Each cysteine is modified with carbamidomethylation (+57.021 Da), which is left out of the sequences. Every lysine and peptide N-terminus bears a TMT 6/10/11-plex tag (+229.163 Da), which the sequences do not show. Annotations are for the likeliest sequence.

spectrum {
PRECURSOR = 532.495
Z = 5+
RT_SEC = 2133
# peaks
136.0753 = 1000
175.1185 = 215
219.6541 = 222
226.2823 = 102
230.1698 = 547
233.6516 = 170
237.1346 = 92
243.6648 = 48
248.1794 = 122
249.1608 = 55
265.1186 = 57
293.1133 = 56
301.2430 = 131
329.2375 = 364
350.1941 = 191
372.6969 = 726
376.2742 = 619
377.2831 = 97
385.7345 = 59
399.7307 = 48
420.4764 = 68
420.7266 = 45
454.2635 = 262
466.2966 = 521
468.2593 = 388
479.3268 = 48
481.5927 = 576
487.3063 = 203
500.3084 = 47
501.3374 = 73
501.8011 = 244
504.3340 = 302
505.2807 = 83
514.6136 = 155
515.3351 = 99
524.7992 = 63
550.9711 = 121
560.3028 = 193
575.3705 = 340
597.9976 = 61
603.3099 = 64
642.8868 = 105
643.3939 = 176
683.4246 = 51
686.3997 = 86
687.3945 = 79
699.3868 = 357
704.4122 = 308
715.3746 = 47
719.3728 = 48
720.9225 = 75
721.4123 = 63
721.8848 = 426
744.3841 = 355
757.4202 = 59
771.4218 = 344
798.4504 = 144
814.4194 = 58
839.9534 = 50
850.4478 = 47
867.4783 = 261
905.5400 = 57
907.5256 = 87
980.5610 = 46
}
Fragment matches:
376.2742: y1
504.3340: y2
575.3705: y3
704.4122: y4
867.4783: y5
980.5610: y6
329.2375: b1
466.2966: b2
233.6516: b2 2+
744.3841: b4
372.6969: b4 2+
721.8848: b8 2+
481.5927: b8 3+
771.4218: b9 2+
514.6136: b9 3+
839.9534: b10 2+
560.3028: b10 3+
597.9976: b11 3+
487.3063: y2-NH3
686.3997: y4-H2O
850.4478: y5-NH3
301.2430: a1
237.1346: internal VH
265.1186: internal YE-CO
293.1133: internal YE
699.3868: internal DPEK
798.4504: internal PEKDV
136.0753: Y immonium
230.1698: cleaved tag
First choice: VHYDPEKDVHIYEAQK (firm, 99%)
Chemical formula: C113[13C]12H191N26[15N]3O34 | Matched intensity: 70% | Bonds covered: 11 of 15 | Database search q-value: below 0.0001 | From protein: Protein N-lysine methyltransferase METTL21A (METTL21A, Q8WXB1) | Position in protein: 196-211

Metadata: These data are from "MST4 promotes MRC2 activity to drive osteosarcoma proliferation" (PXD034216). The sample was obtained from Homo sapiens. Sample conditions: strain: SaOS-2; material: osteosarcoma cells; tmt mix: MST4 overexpression and empty vector control, three replicates each. Enzymatic digestion was performed using trypsin. Acquisition: HCD on Orbitrap Fusion.